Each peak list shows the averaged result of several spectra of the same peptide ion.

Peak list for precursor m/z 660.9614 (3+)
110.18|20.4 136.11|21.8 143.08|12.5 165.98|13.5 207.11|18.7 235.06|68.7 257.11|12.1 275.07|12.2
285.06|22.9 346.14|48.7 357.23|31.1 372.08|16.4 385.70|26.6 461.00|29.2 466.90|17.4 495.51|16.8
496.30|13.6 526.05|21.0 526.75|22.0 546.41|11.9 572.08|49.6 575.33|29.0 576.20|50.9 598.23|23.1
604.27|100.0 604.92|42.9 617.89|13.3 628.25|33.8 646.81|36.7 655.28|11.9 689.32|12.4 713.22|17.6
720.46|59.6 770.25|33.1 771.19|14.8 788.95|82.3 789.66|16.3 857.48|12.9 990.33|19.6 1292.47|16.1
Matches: {"VAPHHFGGSTGYGHDDGGGR": "99%"}
Modified residues: none
Elemental formula: C84H117N29O28
Share of listed intensity explained: 66%
Cleavages seen: 13 of 19
Interpreted peaks:
110.18|20.4[unassigned] 136.11|21.8[immonium Y] 143.08|12.5[a2] 165.98|13.5[unassigned] 207.11|18.7[unassigned] 235.06|68.7[unassigned] 257.11|12.1[unassigned] 275.07|12.2[unassigned]
285.06|22.9[unassigned] 346.14|48.7[y4] 357.23|31.1[y7 2+] 372.08|16.4[unassigned] 385.70|26.6[y8 2+] 461.00|29.2[y5] 466.90|17.4[unassigned] 495.51|16.8[y10 2+]
496.30|13.6[unassigned] 526.05|21.0[unassigned] 526.75|22.0[unassigned] 546.41|11.9[y11 2+] 572.08|49.6[y17 3+] 575.33|29.0[unassigned] 576.20|50.9[y6] 598.23|23.1[unassigned]
604.27|100.0[y18 3+] 604.92|42.9[unassigned] 617.89|13.3[unassigned] 628.25|33.8[y19 3+] 646.81|36.7[y14 2+] 655.28|11.9[precursor-H2O 3+] 689.32|12.4[b6] 713.22|17.6[y7]
720.46|59.6[y15 2+] 770.25|33.1[y8] 771.19|14.8[y8 iso1] 788.95|82.3[y16 2+] 789.66|16.3[unassigned] 857.48|12.9[y17 2+] 990.33|19.6[y10] 1292.47|16.1[y14]

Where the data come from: Sample source (organism): Zea mays. Fragmented by HCD. Fragments were measured at unit resolution, so match them within 0.5 m/z.